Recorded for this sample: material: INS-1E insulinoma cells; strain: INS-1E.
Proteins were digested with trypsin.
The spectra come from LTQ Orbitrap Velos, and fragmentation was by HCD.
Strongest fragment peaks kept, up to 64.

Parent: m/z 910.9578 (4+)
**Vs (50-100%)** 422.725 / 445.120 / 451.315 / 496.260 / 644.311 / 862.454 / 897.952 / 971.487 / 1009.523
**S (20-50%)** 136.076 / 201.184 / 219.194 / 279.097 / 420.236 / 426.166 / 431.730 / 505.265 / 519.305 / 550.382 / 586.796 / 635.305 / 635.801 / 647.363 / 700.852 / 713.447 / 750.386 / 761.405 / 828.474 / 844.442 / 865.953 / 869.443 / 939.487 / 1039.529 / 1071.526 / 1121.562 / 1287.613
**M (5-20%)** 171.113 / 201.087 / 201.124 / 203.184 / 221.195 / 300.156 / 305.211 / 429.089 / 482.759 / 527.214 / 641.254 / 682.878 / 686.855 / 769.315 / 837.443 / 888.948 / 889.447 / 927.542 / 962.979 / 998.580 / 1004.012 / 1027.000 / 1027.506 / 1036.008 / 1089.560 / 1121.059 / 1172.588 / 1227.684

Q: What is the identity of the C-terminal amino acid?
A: Lysine (K).

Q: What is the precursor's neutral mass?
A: Neutral mass: 3639.802 Da; formula: (m/z − 1.00728) × 4.

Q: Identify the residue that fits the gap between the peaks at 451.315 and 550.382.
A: The residue mass of valine (V) is 99.068, which matches the gap of 99.067.

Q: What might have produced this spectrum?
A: [+304.2054]-DVQNTFYDIVAEFGPM[+15.9949]EHTQAVDYVK[+304.2054]
Confidence in the match: very high, 99%

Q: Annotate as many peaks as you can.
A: 451.315 (y1), 897.952 (y13(2+)), 862.454 (b5), 1009.523 (b6), 971.487 (y14(2+)), 136.076 (imm. Y), 1287.613 (b8), 869.443 (y12(2+)), 713.447 (y3), 647.363 (b3), 828.474 (y4), 1071.526 (y16(2+)), 550.382 (y2), 426.166 (FYD internal), 519.305 (b2), 761.405 (b4), 844.442 (b5-H2O), 865.953 (y13-CH4SO(2+)), 420.236 (b1), 279.097 (YD internal), 939.487 (y14-CH4SO(2+)), 1121.562 (y17(2+) M+1), 1039.529 (y16-CH4SO(2+)), 837.443 (y12-CH4SO(2+)), 927.542 (y5), 998.580 (y6), 1036.008 (y15(2+)), 1027.506 (y15-H2O(2+) M+1), 889.447 (y13-NH3(2+)), 300.156 (VAE internal), 1172.588 (b7), 1121.059 (y17(2+)), 201.087 (AE internal), 171.113 (VA internal), 888.948 (y13-H2O(2+)), 305.211 (whole tag), 1227.684 (y8), 682.878 (y9(2+)), 1004.012 (y15-CH4SO(2+)), 962.979 (y14-NH3(2+)), 527.214 (TFYD internal), 1027.000 (y15-H2O(2+))